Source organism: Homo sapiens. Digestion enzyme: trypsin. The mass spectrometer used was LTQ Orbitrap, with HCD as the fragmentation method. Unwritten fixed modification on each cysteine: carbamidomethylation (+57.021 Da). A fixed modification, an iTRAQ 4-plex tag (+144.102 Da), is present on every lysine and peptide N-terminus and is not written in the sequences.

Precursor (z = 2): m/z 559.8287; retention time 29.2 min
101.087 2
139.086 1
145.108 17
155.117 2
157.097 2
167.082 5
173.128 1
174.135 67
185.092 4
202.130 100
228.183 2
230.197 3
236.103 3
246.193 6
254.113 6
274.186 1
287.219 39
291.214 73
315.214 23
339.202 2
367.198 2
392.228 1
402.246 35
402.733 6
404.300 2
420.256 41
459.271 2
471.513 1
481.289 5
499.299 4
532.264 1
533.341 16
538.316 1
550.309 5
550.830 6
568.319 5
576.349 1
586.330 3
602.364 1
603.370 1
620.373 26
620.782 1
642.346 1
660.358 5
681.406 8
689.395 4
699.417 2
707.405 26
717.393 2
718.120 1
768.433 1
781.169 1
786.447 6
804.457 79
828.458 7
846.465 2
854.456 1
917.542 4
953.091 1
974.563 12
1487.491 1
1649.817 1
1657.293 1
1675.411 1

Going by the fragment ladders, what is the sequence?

The precursor sits at m/z 559.8287 with charge 2+, so the neutral mass is 1117.643 Da.

y ions: C-terminus first, starting mass water plus a proton (19.018):
y1 291.214: +272.196 = K(+144.10)
y2 420.256: +129.042 = E
y3 533.341: +113.085 = L/I
y4 620.373: +87.032 = S
y5 707.405: +87.032 = S
y6 804.457: +97.052 = P
y7 917.542: +113.085 = L/I
The whole peptide (MH+) lies 201.11 above the last y ion, matching G with the terminal +144.10

b series, read from the N-terminus, starting from a proton (1.007):
b1 202.130: +201.123 = G with the terminal +144.10
b2 315.214: +113.084 = L/I
b4 499.299: +184.085 = a mass that would fit P + S
b5 586.330: +87.031 = S
b6 699.417: +113.087 = L/I
b7 828.458: +129.041 = E
The gap from the last b ion to the whole peptide (MH+, less water) is 272.18, which corresponds to K(+144.10)

The matched peptide is GLPSSIEK, calculated mass 1117.659 Da. These steps cannot tell L from I.

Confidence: 90%
Annotation:
ion	m/z
y1	291.214
y2	420.256
y3	533.341
y4	620.373
y5	707.405
y6	804.457
y6^2+	402.733
y7	917.542
y7^2+	459.271
b1	202.130
b2	315.214
b4	499.299
b5	586.330
b6	699.417
b7	828.458
y1-NH3	274.186
y2-H2O	402.246
y4-H2O	602.364
y5-H2O	689.395
y6-H2O	786.447
b4-H2O	481.289
b5-H2O	568.319
b6-H2O	681.406
a1	174.135
a2	287.219
p-H2O^2+	550.830
int(PS-CO)	157.097
int(PS-H2O)	167.082
int(PS)	185.092
tag ion	145.108